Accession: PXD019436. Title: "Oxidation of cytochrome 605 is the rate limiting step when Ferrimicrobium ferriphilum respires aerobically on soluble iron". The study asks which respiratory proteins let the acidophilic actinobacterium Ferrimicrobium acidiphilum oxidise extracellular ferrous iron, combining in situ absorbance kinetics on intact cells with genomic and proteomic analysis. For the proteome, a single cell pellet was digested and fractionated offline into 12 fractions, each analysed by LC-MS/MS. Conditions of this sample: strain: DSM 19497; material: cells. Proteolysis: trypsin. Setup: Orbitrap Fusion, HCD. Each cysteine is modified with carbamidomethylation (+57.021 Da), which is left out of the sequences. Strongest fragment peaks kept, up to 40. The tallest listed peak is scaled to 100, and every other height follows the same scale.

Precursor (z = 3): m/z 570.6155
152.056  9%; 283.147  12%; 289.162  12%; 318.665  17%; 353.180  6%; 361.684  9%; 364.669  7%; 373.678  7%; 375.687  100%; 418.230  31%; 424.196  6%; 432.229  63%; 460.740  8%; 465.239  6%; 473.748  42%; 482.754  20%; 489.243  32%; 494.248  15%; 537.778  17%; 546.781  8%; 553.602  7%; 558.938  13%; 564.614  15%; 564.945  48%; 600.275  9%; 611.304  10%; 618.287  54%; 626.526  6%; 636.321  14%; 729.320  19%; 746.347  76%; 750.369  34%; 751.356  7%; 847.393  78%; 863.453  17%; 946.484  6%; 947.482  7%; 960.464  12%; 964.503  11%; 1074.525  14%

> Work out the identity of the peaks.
{"289.162": "y2", "489.243": "y4", "618.287": "y5", "746.347": "y6", "373.678": "y6++", "847.393": "y7", "424.196": "y7++", "960.464": "y8", "1074.525": "y9", "494.248": "b4", "283.147": "b5++", "636.321": "b6", "318.665": "b6++", "750.369": "b7", "375.687": "b7++", "863.453": "b8", "432.229": "b8++", "964.503": "b9", "482.754": "b9++", "546.781": "b10++", "611.304": "b11++", "600.275": "y5-H2O", "729.320": "y6-NH3", "364.669": "y6-H2O++", "946.484": "b9-H2O", "947.482": "b9-NH3", "473.748": "b9-H2O++", "537.778": "b10-H2O++", "564.614": "precursor-H2O+++", "564.945": "precursor-NH3+++"}

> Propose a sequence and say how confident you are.
AREHAANLTQQ[Deamidated]AENR
Probability: 0.99